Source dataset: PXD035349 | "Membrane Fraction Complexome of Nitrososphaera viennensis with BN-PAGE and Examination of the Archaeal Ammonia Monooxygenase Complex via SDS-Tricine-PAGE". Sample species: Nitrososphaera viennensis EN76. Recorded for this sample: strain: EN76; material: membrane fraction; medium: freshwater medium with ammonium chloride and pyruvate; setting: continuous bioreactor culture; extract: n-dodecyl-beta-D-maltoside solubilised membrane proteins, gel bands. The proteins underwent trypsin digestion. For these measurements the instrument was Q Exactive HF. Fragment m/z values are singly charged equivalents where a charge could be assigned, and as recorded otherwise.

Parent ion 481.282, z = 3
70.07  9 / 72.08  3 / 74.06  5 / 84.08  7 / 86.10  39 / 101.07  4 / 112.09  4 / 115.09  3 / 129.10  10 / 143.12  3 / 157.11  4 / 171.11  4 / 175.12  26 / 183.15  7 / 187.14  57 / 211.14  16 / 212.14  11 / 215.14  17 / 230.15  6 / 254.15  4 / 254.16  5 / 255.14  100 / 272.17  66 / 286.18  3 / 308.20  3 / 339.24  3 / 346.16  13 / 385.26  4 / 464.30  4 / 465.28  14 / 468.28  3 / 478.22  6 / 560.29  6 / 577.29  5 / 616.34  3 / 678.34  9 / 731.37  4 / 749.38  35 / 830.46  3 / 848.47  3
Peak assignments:
m/z 175.12: y1
m/z 616.34: y6
m/z 157.11: y1-18
m/z 211.14: b2-17
m/z 72.08: immonium V
m/z 84.08: immonium K-17
m/z 86.10: immonium L/I
m/z 112.09: immonium R-17
Sequence: KVLDELKGEIAAR (weak, 60%)
Neutral mass: 1440.824 Da